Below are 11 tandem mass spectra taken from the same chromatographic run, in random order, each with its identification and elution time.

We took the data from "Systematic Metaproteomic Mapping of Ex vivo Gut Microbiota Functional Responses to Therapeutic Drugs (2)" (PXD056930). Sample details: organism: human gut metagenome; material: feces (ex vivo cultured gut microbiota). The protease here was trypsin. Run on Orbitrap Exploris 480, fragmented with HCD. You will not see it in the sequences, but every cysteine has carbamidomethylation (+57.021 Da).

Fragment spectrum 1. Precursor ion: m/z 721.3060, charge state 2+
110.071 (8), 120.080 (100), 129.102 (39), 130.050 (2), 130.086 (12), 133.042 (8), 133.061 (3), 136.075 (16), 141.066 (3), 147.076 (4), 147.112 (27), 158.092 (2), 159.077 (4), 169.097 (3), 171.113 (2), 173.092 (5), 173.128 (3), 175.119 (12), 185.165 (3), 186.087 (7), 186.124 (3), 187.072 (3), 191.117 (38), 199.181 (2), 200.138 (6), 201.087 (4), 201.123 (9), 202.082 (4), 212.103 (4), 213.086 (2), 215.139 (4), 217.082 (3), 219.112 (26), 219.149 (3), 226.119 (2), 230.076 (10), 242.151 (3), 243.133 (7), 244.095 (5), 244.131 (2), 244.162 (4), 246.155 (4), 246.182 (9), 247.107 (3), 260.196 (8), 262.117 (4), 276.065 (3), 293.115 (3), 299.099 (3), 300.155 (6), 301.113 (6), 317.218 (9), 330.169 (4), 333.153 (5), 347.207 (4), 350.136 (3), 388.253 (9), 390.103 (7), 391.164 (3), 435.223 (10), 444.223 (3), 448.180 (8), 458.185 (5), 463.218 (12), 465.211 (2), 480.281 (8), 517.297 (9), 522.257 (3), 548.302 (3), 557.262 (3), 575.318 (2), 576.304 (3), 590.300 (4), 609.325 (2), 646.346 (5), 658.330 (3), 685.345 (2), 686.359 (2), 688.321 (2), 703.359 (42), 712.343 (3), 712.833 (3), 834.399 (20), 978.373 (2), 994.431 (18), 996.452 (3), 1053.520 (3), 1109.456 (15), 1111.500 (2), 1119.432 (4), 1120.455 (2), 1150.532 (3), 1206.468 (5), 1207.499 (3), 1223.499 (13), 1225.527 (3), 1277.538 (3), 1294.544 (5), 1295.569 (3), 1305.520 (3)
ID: FANDCMGEEAAVK (prob. 99%)
Peaks accounted for:
| m/z | ion |
|---|---|
| 120.080 | imm. F |
| 129.102 | y1-H2O |
| 130.086 | y1-NH3 |
| 133.042 | imm. C(cam) |
| 147.112 | y1 |
| 158.092 | internal-AN-CO |
| 159.077 | internal-GE-CO |
| 171.113 | internal-AV |
| 173.092 | internal-EA-CO |
| 186.087 | internal-AN |
| 187.072 | internal-GE |
| 191.117 | a2 |
| 201.087 | internal-EA |
| 202.082 | internal-ND-CO |
| 219.112 | b2 |
| 230.076 | internal-ND |
| 242.151 | internal-AAV |
| 246.182 | y2 |
| 276.065 | internal-DC |
| 301.113 | internal-AND |
| 317.218 | y3 |
| 333.153 | b3 |
| 388.253 | y4 |
| 448.180 | b4 |
| 517.297 | y5 |
| 685.345 | y7-H2O |
| 703.359 | y7 |
| 834.399 | y8 |
| 994.431 | y9 |
| 1109.456 | y10 |
| 1206.468 | y11-NH3 |
| 1223.499 | y11 |
| 1294.544 | y12 |
Retention time: 21.6 min

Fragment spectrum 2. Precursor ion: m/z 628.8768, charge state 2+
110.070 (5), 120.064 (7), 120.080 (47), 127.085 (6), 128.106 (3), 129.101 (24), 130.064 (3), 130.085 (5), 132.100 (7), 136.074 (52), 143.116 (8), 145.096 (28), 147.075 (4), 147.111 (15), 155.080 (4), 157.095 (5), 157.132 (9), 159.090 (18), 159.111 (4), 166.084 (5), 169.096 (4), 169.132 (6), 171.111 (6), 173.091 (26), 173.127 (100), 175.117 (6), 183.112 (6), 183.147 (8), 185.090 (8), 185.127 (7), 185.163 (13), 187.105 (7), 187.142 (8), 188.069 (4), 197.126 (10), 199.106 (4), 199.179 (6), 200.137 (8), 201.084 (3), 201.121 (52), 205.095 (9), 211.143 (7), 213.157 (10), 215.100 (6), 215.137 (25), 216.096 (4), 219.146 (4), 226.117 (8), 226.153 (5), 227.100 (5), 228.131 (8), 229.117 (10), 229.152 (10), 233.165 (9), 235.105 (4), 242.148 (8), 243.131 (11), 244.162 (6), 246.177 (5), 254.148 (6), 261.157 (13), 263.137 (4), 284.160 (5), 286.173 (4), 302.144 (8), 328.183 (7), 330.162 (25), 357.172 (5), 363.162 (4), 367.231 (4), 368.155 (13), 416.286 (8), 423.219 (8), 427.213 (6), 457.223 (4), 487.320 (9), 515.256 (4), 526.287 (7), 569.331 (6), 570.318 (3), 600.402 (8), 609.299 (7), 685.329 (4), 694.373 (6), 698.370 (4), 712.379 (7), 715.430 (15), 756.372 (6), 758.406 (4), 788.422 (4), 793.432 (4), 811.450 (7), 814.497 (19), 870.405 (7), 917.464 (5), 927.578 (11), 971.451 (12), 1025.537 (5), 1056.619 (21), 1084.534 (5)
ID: TVEIVDIAGLVK (prob. 99%)
Peaks accounted for:
| m/z | ion |
|---|---|
| 129.101 | y1-H2O |
| 130.085 | y1-NH3 |
| 147.111 | y1 |
| 173.127 | a2 |
| 183.112 | b2-H2O |
| 201.121 | b2 |
| 229.152 | y2-NH3 |
| 242.148 | internal-IAG |
| 246.177 | y2 |
| 328.183 | internal-IVD |
| 330.162 | b3 |
| 357.172 | internal-DIAG |
| 416.286 | y4 |
| 457.223 | internal-EIVD |
| 487.320 | y5 |
| 600.402 | y6 |
| 715.430 | y7 |
| 814.497 | y8 |
| 927.578 | y9 |
| 1056.619 | y10 |
Retention time: 48.7 min

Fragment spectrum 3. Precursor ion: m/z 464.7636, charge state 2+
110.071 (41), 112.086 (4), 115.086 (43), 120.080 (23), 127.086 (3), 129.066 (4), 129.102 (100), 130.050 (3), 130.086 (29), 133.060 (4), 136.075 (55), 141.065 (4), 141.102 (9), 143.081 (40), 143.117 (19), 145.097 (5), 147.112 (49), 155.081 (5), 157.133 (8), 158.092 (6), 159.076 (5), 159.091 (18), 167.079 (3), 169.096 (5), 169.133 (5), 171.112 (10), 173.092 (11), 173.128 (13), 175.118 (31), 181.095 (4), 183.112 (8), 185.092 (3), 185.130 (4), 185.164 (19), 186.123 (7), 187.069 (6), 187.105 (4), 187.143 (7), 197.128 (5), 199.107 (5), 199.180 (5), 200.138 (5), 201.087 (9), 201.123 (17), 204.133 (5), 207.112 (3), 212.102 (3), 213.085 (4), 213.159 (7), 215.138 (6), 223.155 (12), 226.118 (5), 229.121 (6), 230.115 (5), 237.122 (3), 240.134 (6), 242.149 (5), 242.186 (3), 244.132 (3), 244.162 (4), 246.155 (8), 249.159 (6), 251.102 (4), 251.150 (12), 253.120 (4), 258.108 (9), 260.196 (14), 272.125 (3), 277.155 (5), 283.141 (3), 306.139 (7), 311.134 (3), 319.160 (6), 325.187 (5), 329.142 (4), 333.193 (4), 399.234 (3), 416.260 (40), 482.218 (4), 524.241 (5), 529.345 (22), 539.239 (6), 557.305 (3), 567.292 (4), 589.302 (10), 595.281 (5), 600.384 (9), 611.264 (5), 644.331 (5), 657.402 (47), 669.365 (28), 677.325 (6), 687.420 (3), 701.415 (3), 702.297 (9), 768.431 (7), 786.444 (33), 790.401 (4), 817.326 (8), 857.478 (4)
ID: AAEGAIGIAR (prob. 99%)
Peaks accounted for:
| m/z | ion |
|---|---|
| 112.086 | imm. R-NH3 |
| 115.086 | a2 |
| 143.081 | b2 |
| 158.092 | y1-NH3 |
| 175.118 | y1 |
| 242.149 | internal-GAI |
| 244.132 | a3 |
| 246.155 | y2 |
| 258.108 | internal-AEG |
| 272.125 | b3 |
| 311.134 | b4-H2O |
| 329.142 | b4 |
| 399.234 | y4-NH3 |
| 416.260 | y4 |
| 529.345 | y5 |
| 600.384 | y6 |
| 657.402 | y7 |
| 768.431 | y8-H2O |
| 786.444 | y8 |
| 857.478 | y9 |
Retention time: 18.3 min

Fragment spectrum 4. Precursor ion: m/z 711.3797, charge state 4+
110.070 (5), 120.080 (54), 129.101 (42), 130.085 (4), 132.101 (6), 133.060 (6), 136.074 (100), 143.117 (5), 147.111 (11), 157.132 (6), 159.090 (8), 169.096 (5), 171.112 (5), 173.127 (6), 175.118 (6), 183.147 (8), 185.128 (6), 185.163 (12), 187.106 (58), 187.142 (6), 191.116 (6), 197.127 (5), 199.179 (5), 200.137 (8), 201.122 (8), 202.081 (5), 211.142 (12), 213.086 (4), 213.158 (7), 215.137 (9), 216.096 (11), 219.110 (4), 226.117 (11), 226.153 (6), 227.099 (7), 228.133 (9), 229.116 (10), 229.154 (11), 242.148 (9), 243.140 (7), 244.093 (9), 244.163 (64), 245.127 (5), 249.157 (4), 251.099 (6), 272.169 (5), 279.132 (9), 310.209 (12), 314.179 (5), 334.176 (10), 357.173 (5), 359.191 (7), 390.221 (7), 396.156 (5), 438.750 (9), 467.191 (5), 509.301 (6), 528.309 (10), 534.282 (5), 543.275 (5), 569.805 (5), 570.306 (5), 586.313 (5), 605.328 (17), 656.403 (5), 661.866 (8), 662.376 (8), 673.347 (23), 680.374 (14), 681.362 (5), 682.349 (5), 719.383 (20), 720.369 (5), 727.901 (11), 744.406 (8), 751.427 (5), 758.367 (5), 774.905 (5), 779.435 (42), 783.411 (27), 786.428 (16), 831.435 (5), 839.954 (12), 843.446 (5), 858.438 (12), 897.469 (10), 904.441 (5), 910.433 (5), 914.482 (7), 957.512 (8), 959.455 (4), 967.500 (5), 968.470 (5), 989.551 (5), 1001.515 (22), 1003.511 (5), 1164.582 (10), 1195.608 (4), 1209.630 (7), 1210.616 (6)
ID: NKATLKPEGQAALDQLYSQLSNLDPK (prob. 99%)
Peaks accounted for:
| m/z | ion |
|---|---|
| 129.101 | y1-H2O |
| 130.085 | y1-NH3 |
| 136.074 | imm. Y |
| 147.111 | y1 |
| 226.117 | b2-NH3 |
| 226.153 | y2-H2O |
| 243.140 | b2 |
| 244.163 | y2 |
| 314.179 | b3 |
| 357.173 | internal-LDQ |
| 359.191 | y3 |
| 528.309 | b5 |
| 569.805 | b11++ |
| 570.306 | b11++ isotope |
| 586.313 | y5 |
| 605.328 | b12++ |
| 656.403 | b6 |
| 661.866 | b13++ |
| 673.347 | y6 |
| 719.383 | b14++ |
| 774.905 | b15-NH3++ |
| 783.411 | b15++ |
| 786.428 | y7 |
| 831.435 | b16-NH3++ |
| 839.954 | b16++ |
| 897.469 | y8-NH3 |
| 914.482 | y8 |
| 1001.515 | y9 |
| 1164.582 | y10 |
Retention time: 54.8 min

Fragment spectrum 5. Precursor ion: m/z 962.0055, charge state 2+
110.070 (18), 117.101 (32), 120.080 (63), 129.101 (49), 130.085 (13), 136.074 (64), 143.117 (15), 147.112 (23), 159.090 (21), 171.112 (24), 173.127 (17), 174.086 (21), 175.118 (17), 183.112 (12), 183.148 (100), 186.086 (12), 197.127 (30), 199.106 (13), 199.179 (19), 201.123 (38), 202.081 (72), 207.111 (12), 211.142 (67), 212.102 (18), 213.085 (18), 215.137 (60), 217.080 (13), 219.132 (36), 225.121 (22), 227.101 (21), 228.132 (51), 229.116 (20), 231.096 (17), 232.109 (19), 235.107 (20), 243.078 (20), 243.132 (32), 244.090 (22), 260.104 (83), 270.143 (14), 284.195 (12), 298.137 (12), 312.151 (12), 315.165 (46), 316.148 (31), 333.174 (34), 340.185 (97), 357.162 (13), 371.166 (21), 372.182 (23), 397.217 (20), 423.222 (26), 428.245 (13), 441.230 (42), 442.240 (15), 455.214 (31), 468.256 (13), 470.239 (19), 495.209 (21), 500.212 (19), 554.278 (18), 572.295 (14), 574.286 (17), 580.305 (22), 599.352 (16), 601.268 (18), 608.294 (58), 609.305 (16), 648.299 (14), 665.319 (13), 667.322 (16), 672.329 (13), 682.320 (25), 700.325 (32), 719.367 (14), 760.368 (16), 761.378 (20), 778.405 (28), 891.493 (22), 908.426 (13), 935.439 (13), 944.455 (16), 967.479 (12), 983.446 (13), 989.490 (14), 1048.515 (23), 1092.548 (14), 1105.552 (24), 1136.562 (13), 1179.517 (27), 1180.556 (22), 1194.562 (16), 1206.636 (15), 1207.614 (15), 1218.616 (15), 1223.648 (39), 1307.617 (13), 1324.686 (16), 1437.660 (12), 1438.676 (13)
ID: VCPIETPEGPNIGLINSL (prob. 90%)
Peaks accounted for:
| m/z | ion |
|---|---|
| 201.123 | y2-H2O |
| 219.132 | y2 |
| 232.109 | a2 |
| 260.104 | b2 |
| 284.195 | internal-IGL |
| 315.165 | y3-H2O |
| 316.148 | y3-NH3 |
| 333.174 | y3 |
| 340.185 | internal-PIE |
| 357.162 | b3 |
| 428.245 | y4-H2O |
| 441.230 | internal-PIET |
| 442.240 | a4 |
| 470.239 | b4 |
| 500.212 | internal-CPIE |
| 608.294 | internal-PEGPNI |
| 667.322 | internal-PIETPE |
| 672.329 | a6 |
| 682.320 | b6-H2O |
| 700.325 | b6 |
| 908.426 | b8-H2O |
| 983.446 | b9 |
| 1206.636 | y12-NH3 |
| 1223.648 | y12 |
| 1307.617 | b12 |
| 1324.686 | y13 |
Retention time: 52.9 min

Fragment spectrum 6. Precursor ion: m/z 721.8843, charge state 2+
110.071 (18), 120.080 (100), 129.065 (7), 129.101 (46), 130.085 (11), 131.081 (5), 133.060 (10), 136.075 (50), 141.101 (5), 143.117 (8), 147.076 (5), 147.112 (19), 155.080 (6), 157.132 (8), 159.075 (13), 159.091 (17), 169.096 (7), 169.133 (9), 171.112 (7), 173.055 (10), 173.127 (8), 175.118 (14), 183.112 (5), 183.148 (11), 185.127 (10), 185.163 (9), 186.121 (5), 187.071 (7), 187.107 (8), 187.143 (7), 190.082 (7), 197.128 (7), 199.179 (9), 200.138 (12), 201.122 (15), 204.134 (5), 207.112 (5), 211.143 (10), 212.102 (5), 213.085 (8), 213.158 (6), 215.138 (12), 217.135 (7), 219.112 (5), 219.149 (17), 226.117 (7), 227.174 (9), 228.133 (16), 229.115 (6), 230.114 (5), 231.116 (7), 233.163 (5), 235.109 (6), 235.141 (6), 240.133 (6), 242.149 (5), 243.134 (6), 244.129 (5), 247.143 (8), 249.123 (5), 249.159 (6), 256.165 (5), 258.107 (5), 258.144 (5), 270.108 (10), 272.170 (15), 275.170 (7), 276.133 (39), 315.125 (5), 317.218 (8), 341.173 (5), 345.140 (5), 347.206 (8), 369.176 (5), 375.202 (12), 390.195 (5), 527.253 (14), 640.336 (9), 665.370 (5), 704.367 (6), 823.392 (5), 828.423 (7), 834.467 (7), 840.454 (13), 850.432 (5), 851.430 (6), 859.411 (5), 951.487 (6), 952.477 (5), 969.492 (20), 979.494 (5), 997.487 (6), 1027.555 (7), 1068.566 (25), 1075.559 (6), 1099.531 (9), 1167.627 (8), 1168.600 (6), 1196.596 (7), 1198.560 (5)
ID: GAFVVESILHDQK (prob. 99%)
Peaks accounted for:
| m/z | ion |
|---|---|
| 110.071 | imm. H |
| 120.080 | imm. F |
| 129.065 | b2 |
| 129.101 | y1-H2O |
| 130.085 | y1-NH3 |
| 147.112 | y1 |
| 258.144 | y2-NH3 |
| 275.170 | y2 |
| 276.133 | b3 |
| 347.206 | a4 |
| 375.202 | b4 |
| 390.195 | y3 |
| 527.253 | y4 |
| 640.336 | y5 |
| 840.454 | y7 |
| 951.487 | y8-H2O |
| 952.477 | y8-NH3 |
| 969.492 | y8 |
| 1068.566 | y9 |
| 1167.627 | y10 |
| 1168.600 | b11 |
Retention time: 39.8 min

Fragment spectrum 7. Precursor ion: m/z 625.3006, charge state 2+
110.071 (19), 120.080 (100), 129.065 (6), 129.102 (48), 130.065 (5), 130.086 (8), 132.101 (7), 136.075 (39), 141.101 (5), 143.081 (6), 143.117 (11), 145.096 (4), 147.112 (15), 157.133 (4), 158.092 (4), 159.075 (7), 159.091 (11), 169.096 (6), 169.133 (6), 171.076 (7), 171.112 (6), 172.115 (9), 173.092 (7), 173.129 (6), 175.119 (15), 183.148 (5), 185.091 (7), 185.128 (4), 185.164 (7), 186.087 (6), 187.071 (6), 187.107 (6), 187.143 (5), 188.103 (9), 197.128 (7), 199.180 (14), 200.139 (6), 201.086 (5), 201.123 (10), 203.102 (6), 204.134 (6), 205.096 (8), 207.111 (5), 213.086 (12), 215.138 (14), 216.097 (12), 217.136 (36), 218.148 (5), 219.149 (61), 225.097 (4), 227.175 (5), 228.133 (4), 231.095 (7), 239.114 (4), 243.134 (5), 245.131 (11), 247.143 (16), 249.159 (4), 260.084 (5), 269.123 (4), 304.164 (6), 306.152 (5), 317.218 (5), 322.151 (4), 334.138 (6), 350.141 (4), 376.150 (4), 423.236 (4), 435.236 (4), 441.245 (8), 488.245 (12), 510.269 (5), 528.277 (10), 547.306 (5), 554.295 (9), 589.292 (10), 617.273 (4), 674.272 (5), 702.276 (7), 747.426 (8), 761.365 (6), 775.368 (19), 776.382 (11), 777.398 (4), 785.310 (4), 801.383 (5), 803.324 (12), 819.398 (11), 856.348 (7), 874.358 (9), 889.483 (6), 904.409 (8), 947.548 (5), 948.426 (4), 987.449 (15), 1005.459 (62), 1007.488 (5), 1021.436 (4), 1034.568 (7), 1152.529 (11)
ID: MITEWTPSER (prob. 99%)
Peaks accounted for:
| m/z | ion |
|---|---|
| 158.092 | y1-NH3 |
| 159.091 | imm. W |
| 175.119 | y1 |
| 217.136 | a2 |
| 245.131 | b2 |
| 304.164 | y2 |
| 488.245 | y4 |
| 589.292 | y5 |
| 775.368 | y6 |
| 904.409 | y7 |
| 987.449 | y8-H2O |
| 1005.459 | y8 |
Retention time: 29.2 min

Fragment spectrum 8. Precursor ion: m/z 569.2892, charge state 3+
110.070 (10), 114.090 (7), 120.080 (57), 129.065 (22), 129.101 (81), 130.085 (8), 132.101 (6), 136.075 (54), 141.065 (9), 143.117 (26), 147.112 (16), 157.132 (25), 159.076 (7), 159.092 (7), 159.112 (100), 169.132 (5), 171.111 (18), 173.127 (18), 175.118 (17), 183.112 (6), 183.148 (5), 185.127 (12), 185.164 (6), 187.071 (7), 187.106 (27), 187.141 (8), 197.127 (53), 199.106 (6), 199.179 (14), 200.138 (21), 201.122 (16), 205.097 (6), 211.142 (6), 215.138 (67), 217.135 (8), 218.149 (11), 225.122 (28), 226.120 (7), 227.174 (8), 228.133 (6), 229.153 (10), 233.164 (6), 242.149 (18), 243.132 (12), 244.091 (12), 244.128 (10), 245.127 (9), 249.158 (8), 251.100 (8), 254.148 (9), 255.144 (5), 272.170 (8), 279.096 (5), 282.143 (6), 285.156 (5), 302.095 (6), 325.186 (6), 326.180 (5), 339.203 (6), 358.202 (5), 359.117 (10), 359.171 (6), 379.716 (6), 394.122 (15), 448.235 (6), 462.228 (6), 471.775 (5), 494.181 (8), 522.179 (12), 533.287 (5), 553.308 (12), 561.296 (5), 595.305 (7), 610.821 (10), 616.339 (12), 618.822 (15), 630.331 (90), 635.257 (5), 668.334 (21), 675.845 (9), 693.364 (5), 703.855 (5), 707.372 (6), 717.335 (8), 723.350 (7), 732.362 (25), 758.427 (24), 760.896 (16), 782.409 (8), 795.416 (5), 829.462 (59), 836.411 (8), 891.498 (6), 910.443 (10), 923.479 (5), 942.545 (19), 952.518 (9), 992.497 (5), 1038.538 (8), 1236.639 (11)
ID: ELGADDYIAKPFNPR (prob. 99%)
Peaks accounted for:
| m/z | ion |
|---|---|
| 120.080 | imm. F |
| 136.075 | imm. Y |
| 175.118 | y1 |
| 215.138 | a2 |
| 225.122 | b2-H2O |
| 242.149 | internal-LGA |
| 243.132 | b2 |
| 244.091 | internal-GAD |
| 255.144 | y2-NH3 |
| 272.170 | y2 |
| 282.143 | b3-H2O |
| 302.095 | internal-ADD |
| 359.117 | internal-GADD |
| 359.171 | internal-PFN |
| 379.716 | y6++ |
| 394.122 | internal-DDY |
| 471.775 | y8++ |
| 553.308 | y9++ |
| 610.821 | y10++ |
| 630.331 | y5 |
| 668.334 | y11++ |
| 703.855 | y12++ |
| 732.362 | y13++ |
| 758.427 | y6 |
| 829.462 | y7 |
| 942.545 | y8 |
Retention time: 32.8 min

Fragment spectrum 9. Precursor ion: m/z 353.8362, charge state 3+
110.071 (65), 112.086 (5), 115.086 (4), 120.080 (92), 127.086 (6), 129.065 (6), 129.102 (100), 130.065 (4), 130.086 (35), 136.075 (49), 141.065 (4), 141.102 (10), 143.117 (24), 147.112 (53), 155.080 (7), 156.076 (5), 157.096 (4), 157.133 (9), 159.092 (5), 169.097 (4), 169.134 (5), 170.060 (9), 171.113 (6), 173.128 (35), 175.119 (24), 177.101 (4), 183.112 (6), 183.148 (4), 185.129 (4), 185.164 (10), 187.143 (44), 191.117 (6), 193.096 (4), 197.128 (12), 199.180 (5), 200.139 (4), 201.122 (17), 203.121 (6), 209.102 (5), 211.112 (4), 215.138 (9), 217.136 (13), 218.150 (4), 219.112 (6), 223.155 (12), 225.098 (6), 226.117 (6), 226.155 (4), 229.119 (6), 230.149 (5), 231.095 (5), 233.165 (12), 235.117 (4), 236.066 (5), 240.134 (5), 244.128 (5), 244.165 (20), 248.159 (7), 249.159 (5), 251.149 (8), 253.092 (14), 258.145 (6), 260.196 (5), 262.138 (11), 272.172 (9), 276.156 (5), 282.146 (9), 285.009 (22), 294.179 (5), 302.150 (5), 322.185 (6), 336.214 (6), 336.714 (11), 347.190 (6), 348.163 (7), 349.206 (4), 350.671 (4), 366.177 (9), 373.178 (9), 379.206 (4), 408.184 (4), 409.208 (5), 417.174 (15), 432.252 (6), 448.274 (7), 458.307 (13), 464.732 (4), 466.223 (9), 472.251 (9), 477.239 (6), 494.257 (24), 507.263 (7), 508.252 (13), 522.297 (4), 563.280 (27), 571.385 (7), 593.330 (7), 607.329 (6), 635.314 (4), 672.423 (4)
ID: MLDHPGFDK (prob. 99%)
Peaks accounted for:
| m/z | ion |
|---|---|
| 110.071 | imm. H |
| 120.080 | imm. F |
| 129.102 | y1-H2O |
| 130.086 | y1-NH3 |
| 147.112 | y1 |
| 217.136 | a2 |
| 244.128 | y2-H2O |
| 262.138 | y2 |
| 282.146 | y5++ |
| 302.150 | internal-PGF |
| 348.163 | precursor-NH3+++ |
| 350.671 | y6++ |
| 366.177 | internal-LDH |
| 408.184 | y7++ |
| 409.208 | y3 |
| 417.174 | internal-PGFD |
| 464.732 | y8++ |
| 466.223 | y4 |
| 563.280 | y5 |
Retention time: 18.9 min

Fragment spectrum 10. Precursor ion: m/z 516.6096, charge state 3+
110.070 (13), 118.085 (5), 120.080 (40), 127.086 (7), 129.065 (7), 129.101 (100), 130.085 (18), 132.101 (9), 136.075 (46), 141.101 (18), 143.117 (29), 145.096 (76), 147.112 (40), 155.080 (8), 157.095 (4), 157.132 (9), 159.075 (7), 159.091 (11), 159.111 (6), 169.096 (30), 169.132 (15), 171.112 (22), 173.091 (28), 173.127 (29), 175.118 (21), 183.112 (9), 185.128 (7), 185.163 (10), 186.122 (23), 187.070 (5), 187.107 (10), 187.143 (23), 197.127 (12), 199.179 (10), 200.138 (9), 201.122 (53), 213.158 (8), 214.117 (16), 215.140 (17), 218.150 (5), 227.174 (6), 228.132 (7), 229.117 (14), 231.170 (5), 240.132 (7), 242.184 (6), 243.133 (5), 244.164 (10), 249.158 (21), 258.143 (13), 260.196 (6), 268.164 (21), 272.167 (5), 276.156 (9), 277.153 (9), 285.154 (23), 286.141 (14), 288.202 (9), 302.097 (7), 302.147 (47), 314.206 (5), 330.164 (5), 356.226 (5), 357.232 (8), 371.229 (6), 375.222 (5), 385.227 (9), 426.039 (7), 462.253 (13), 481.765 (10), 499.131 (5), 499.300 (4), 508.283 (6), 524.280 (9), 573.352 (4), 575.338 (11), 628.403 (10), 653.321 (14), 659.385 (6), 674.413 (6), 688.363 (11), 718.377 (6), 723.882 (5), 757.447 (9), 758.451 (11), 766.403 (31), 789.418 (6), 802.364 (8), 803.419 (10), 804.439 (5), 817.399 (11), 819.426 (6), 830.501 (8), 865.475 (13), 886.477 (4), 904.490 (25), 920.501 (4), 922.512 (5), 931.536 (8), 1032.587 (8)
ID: TADDIKTEVLSVEK (prob. 99%)
Peaks accounted for:
| m/z | ion |
|---|---|
| 129.101 | y1-H2O |
| 130.085 | y1-NH3 |
| 145.096 | a2 |
| 147.112 | y1 |
| 155.080 | b2-H2O |
| 173.091 | b2 |
| 258.143 | y2-H2O |
| 276.156 | y2 |
| 302.097 | internal-ADD |
| 330.164 | internal-TEV |
| 375.222 | y3 |
| 462.253 | y4 |
| 508.283 | y9-NH3++ |
| 575.338 | y5 |
| 674.413 | y6 |
| 688.363 | y12++ |
| 723.882 | y13++ |
| 886.477 | y8-H2O |
| 904.490 | y8 |
| 1032.587 | y9 |
Retention time: 30.6 min

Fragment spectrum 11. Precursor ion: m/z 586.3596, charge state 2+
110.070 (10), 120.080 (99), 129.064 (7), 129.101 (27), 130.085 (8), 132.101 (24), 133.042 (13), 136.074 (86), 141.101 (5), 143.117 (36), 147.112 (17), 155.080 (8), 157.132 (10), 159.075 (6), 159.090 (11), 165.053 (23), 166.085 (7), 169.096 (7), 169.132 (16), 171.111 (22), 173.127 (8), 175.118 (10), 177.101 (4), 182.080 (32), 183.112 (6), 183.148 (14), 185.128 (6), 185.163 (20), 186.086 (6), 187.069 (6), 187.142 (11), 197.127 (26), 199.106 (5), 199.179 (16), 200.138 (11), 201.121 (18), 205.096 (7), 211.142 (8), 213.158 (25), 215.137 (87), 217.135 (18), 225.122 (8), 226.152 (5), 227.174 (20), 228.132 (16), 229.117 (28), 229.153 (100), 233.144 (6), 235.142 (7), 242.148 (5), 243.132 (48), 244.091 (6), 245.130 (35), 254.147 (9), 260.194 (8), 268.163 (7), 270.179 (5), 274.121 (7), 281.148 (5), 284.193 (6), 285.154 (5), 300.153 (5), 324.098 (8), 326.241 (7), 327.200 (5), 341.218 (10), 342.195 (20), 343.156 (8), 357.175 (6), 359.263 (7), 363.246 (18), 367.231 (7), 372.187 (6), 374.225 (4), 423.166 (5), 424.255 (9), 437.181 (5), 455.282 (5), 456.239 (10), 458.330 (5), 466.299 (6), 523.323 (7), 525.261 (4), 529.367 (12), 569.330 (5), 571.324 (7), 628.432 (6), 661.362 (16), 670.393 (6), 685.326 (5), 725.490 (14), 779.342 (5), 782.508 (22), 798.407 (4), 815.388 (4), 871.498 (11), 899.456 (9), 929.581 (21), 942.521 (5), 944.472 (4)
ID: EIFGPVAVVIK (prob. 99%)
Peaks accounted for:
| m/z | ion |
|---|---|
| 120.080 | imm. F |
| 129.101 | y1-H2O |
| 130.085 | y1-NH3 |
| 147.112 | y1 |
| 215.137 | a2 |
| 225.122 | b2-H2O |
| 243.132 | b2 |
| 254.147 | internal-GPV |
| 260.194 | y2 |
| 268.163 | internal-PVA |
| 270.179 | internal-VAV |
| 359.263 | y3 |
| 363.246 | y7++ |
| 367.231 | internal-PVAV |
| 372.187 | b3-H2O |
| 458.330 | y4 |
| 466.299 | internal-PVAVV |
| 529.367 | y5 |
| 628.432 | y6 |
| 725.490 | y7 |
| 782.508 | y8 |
| 929.581 | y9 |
Retention time: 45.1 min